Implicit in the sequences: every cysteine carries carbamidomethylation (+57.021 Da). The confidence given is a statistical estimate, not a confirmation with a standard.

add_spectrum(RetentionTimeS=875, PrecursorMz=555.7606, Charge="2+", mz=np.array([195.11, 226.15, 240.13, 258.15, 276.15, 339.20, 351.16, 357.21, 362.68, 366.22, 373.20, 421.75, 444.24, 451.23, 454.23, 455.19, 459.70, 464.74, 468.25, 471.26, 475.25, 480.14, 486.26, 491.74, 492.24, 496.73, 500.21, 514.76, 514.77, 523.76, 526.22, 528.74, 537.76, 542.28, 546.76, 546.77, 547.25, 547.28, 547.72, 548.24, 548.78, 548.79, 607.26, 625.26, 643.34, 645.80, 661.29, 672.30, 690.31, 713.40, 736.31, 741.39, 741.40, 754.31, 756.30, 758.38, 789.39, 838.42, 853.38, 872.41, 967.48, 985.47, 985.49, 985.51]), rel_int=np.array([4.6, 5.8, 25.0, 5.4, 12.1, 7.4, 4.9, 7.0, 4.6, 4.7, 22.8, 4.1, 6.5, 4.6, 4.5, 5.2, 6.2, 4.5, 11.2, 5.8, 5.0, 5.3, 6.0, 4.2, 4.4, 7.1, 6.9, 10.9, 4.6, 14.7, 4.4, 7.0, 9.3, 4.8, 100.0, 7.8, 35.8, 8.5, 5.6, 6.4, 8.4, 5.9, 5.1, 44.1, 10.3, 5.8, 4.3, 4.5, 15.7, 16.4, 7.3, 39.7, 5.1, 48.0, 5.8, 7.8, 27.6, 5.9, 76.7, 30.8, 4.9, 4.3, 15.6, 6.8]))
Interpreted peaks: y2 = 276.15, y5 = 625.26, y6 = 754.31, y7 = 853.38, b2 = 258.15, b3 = 357.21, b4 = 486.26, y5-H2O = 607.26, y6-CH4SO = 690.31, y6-H2O = 736.31, y7-CH4SO = 789.39, b2-H2O = 240.13, b3-H2O = 339.20, b4-H2O = 468.25, precursor-CH4SO++ = 523.76, precursor-H2O++ = 546.76, precursor-NH3++ = 547.25
Putative IDs:
#1 EKVEAMM(+15.99)EK (confidence 0.55)
#2 EKVEAM(+15.99)MEK (confidence 0.40)
From protein: OsmC family peroxiredoxin (NEF87_001101, A0ABY6HMS8); Location: 136-144; Neutral mass: 1109.507 Da

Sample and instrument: organism=Candidatus Lokiarchaeum ossiferum. Sample conditions: material: formaldehyde-crosslinked cell lysate; treatment: IgG beads (control); extract: immunoprecipitation, on-bead digest. Protein cleavage by trypsin. Note that the instrument was timsTOF HT.